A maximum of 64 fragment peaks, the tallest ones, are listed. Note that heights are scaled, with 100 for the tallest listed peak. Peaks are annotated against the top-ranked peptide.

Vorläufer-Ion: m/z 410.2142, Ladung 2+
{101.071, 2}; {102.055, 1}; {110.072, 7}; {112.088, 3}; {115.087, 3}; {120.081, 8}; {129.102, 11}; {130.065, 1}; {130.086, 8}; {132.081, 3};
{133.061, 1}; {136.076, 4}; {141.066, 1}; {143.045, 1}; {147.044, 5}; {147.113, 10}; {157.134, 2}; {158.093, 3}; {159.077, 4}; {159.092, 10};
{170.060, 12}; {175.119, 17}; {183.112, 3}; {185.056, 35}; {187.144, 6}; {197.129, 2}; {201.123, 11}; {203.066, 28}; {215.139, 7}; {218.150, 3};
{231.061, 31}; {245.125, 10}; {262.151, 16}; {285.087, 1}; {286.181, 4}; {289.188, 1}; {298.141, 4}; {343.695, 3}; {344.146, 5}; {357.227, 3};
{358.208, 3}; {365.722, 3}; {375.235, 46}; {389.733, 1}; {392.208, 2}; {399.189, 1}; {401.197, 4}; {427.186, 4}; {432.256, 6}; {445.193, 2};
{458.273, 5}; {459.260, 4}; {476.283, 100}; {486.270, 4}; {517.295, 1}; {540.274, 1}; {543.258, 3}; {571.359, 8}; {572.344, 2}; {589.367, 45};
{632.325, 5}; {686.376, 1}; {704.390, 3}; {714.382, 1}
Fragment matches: 175.119 [y1 +R]; 262.151 [y2 +S]; 375.235 [y3 +L]; 476.283 [y4 +T]; 589.367 [y5 +L]; 704.390 [y6 +D]; 231.061 [b2 +DD]; 344.146 [b3 +L]; 445.193 [b4 +T]; 158.093 [y1-NH3]; 245.125 [y2-NH3]; 357.227 [y3-H2O]; 358.208 [y3-NH3]; 458.273 [y4-H2O]; 459.260 [y4-NH3]; 571.359 [y5-H2O]; 572.344 [y5-NH3]; 286.181 [y5-H2O++]; 343.695 [y6-H2O++]; 427.186 [b4-H2O]; 203.066 [a2]; 183.112 [int LS-H2O]; 187.144 [int LT-CO]; 197.129 [int LT-H2O]; 201.123 [int LS]; 215.139 [int LT]; 112.088 [immonium R-NH3]
Top hit: DDLTLSR
Est. probability: 0.99
Mods: none; Formula: C33H58N10O14; Calculated mass: 818.4134 Da; Intensity explained: 68%; Bonds covered: 6 of 6; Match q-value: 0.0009; From protein: Microtubule-associated protein 2 (Map2, P20357); Location: 680-686; Species: Mus musculus

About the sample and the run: Species: Mus musculus. enzyme=trypsin. Instrument = Q Exactive HF; fragmentation = HCD.